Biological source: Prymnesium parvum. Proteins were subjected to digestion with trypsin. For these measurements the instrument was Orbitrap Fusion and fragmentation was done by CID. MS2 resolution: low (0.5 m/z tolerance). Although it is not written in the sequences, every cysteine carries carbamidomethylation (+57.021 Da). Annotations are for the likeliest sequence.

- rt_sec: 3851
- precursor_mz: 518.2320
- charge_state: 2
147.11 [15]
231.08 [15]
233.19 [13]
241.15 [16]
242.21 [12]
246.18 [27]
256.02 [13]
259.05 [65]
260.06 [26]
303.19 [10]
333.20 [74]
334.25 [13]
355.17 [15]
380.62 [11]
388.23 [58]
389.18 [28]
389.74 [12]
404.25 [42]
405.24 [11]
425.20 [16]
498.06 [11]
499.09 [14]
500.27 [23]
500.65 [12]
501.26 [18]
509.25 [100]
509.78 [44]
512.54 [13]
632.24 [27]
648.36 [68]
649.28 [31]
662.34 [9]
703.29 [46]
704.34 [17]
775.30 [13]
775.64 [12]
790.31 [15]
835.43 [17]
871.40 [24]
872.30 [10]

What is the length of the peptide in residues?
9 residues in total.

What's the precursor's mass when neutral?
Multiplying (m/z − 1.00728) by 2 gives a neutral mass of 1034.449 Da.

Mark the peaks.
y1 147.11, a2 231.08, b2-H2O 241.15, y2 246.18, b2 259.05, y3 333.20, b3 388.23, y4 404.25, y4 M+1 405.24, b4-NH3 500.27, precursor-H2O 2+ 509.25, b5 632.24, y6 648.36, y6 M+1 649.28, b6 703.29, b6 M+1 704.34, b7 790.31, b8-H2O 871.40

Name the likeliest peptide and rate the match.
{"(-17.03)-QFEEDASVK": 0.99}